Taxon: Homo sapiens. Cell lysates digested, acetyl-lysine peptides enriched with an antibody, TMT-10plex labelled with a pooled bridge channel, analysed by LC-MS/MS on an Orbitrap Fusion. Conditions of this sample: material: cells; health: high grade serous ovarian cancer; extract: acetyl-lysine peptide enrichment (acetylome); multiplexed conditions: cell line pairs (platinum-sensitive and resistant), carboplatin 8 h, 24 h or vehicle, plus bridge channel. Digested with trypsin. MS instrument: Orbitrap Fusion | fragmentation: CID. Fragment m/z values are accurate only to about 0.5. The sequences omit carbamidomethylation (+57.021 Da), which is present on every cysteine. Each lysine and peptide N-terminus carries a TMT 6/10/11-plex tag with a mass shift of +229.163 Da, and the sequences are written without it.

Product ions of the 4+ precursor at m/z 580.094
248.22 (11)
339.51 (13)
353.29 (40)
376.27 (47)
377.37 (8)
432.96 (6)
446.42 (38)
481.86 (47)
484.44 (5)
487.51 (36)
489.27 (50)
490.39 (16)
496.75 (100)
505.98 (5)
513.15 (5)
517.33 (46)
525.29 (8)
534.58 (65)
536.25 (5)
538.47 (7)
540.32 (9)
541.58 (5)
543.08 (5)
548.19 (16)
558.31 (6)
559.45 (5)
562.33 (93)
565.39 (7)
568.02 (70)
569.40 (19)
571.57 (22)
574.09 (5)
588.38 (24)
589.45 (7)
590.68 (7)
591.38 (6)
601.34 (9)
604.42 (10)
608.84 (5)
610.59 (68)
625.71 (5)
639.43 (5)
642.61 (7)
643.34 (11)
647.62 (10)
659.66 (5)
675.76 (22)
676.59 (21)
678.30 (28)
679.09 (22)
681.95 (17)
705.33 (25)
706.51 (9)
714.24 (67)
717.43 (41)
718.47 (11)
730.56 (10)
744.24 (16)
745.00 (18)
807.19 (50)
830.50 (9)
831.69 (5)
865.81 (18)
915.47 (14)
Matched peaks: 353.29 b4++, 376.27 y1, 377.37 y1 M+1, 446.42 b5++, 481.86 b6++, 484.44 y6++, 489.27 y2, 490.39 y2 M+1, 496.75 b11+++, 517.33 b7++, 534.58 b12+++, 540.32 a3, 569.40 y8++, 588.38 y3, 589.45 y3 M+1, 590.68 b8++, 610.59 b14+++, 643.34 y9++, 647.62 b9++, 675.76 b10++, 678.30 y10++, 705.33 b4, 706.51 b4 M+1, 714.24 y11++, 717.43 y4, 718.47 y4 M+1, 744.24 b11++, 807.19 y12++, 830.50 y5, 831.69 y5 M+1, 915.47 b14++
Top hit: QPLHWAAFLGHLEVLK (prob. 99%)
Elemental formula: C106[13C]8H175N25[15N]2O24
Share of listed intensity explained: 65%
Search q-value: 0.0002
Order not shown by the fragments: Q1-H4